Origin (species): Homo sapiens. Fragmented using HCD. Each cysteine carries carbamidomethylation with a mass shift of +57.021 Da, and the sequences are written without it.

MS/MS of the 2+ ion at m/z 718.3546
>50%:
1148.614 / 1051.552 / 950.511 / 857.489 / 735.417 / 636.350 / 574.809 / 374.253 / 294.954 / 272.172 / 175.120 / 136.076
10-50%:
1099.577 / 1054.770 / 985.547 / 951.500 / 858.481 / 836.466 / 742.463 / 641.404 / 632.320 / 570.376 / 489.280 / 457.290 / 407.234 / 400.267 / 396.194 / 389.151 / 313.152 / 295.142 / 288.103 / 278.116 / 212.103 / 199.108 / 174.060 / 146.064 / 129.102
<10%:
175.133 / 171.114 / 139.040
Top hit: (+42.01)-MNPTNTVFDAKR [near certain]
PTMs: acetylation on the N-terminus
Elemental formula: C61H98N18O20S
Precursor error: +1.5 ppm
Matched intensity: 58%
Source protein: Heat shock cognate 71 kDa protein (HSPA8, P11142)
Organism: Homo sapiens
What each peak is: a1 (146.064) | int. PT-CO (171.114) | b1 (174.060) | y1 (175.120) | int. PT (199.108) | int. NP (212.103) | b2 (288.103) | int. NPT-H2O (295.142) | int. NPT (313.152) | y3 (374.253) | y4 (489.280) | y10++ (574.809) | y5 (636.350) | y6 (735.417) | y7 (836.466) | y8 (950.511) | y9 (1051.552) | y10 (1148.614)